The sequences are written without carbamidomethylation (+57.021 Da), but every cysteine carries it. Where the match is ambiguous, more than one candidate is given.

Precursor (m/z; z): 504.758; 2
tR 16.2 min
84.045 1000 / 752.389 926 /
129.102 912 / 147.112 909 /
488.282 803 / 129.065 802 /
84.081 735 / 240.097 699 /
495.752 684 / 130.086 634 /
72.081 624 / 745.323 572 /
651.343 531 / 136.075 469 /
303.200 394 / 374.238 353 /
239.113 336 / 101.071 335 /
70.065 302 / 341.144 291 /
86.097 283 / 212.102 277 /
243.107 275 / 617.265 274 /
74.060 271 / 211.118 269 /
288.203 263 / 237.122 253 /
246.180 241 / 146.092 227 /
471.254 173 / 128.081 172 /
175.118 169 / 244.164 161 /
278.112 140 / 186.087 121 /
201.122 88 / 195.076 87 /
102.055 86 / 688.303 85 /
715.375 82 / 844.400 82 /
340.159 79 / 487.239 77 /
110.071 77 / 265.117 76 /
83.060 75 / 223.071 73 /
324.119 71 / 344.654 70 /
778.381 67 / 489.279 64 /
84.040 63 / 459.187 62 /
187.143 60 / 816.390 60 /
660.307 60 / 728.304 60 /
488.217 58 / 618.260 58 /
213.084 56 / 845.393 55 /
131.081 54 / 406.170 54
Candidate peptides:
1) QQTYNAGVK: confident
Elemental formula: C43H69N13O15
Calculated mass: 1007.5036 Da
Explained intensity: 79%
Backbone bonds with an ion: 7 of 8
Protein's organism: Mytilus edulis
Neutral mass: 1007.501 Da
Order not shown by the fragments: none
Assignments: 147.112 y1 | 246.180 y2 | 303.200 y3 | 374.238 y4 | 488.282 y5 | 651.343 y6 | 752.389 y7 | 129.102 y1-H2O | 130.086 y1-NH3 | 471.254 y5-NH3 | 239.113 b2-H2O | 240.097 b2-NH3 | 340.159 b3-H2O | 341.144 b3-NH3 | 617.265 b5-H2O | 688.303 b6-H2O | 745.323 b7-H2O | 101.071 a1 | 495.752 parent-H2O^2+ | 129.065 internal AG | 186.087 internal NA | 237.122 internal TY-CO | 243.107 internal NAG | 265.117 internal TY | 278.112 internal YN | 406.170 internal YNAG | 72.081 imm. V | 74.060 imm. T | 84.045 imm. Q-NH3 | 84.081 imm. K-NH3 | 136.075 imm. Y

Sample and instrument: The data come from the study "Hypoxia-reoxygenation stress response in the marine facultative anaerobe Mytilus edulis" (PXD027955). Organism of origin: Mytilus edulis. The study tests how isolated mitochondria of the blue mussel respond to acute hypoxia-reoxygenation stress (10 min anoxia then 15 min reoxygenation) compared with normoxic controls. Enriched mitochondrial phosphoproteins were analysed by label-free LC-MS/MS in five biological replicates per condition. Sample details: material: digestive gland mitochondria; extract: phosphoprotein enrichment; treatment: normoxic control. Proteins were subjected to digestion with trypsin. The instrument in this experiment was Q Exactive.